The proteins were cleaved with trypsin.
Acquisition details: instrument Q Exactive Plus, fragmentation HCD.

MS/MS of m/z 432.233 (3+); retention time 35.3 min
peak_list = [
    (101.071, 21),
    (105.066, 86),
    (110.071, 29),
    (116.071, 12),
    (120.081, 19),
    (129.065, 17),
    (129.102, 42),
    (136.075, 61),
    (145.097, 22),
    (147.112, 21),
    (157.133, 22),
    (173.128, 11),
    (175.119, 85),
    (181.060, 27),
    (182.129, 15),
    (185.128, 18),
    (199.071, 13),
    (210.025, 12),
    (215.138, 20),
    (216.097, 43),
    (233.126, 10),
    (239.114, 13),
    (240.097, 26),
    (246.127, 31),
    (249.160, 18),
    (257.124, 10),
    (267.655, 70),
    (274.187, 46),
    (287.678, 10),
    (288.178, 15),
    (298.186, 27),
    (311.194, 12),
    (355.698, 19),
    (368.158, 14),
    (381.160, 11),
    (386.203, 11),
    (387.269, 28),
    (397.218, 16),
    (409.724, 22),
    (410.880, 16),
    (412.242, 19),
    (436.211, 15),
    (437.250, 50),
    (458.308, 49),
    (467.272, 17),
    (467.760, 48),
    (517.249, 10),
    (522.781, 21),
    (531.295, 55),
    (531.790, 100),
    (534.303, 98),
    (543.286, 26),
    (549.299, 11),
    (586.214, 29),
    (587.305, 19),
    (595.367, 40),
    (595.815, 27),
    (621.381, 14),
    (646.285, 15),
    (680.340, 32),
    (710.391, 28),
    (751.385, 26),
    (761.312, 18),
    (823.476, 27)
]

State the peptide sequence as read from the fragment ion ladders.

The precursor's neutral mass is 1293.677 Da, given m/z 432.233 and charge 3+.

y ions, from the C-terminus, starting at water plus a proton (19.018):
y1 175.119: +156.101 = R
y2 274.187: +99.068 = V
y3 387.269: +113.082 = L/I
y4 458.308: +71.039 = A
y5 595.367: +137.059 = H
y6 710.391: +115.024 = D
y7 823.476: +113.085 = L/I
Subtract the last y ion from the whole peptide (MH+): 471.21 = an unassigned stretch

Result: (471.21 Da)LDHALVR, incomplete where a mass is shown. L is written for L/I.

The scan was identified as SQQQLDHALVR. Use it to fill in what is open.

Gap 471.21 -> SQQQ (471.208)
Peptide mass: 1293.679 Da (calculated).

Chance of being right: 99%
Ion assignments: [(101.071, "imm. Q"), (110.071, "imm. H"), (175.119, "y1"), (199.071, "b2-NH3"), (216.097, "b2"), (274.187, "y2"), (298.186, "y5++"), (355.698, "y6++"), (387.269, "y3"), (412.242, "y7++"), (458.308, "y4"), (467.760, "y8-NH3++"), (531.295, "y9-H2O++"), (531.790, "y9-NH3++"), (595.367, "y5"), (595.815, "y10-NH3++"), (710.391, "y6"), (823.476, "y7")]